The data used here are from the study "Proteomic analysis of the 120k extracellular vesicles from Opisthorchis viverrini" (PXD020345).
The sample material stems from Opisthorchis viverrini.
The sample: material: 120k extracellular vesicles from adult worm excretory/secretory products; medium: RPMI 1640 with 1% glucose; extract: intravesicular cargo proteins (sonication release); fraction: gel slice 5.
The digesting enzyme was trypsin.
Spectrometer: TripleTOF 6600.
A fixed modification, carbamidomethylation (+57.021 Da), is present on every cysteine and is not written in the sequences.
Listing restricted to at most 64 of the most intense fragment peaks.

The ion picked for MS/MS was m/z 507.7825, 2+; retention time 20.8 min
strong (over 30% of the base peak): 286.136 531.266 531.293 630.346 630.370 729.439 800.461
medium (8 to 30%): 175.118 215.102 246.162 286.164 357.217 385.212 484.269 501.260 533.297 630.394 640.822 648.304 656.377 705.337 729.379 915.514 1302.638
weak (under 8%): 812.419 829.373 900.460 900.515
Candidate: VDAVVGLDAR
Est. probability: 99%
Modified residues: none
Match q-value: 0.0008
Species: Opisthorchis viverrini
Neutral mass: 1013.550 Da
Order not shown by the fragments: G6-D8
Ions assigned: 630.346 y6 | 531.293 y5 | 286.136 b3 | 800.461 y8 | 729.439 y7 | 357.217 a4 | 484.269 b5 | 915.514 y9 | 215.102 b2 | 385.212 b4 | 246.162 y2 | 175.118 y1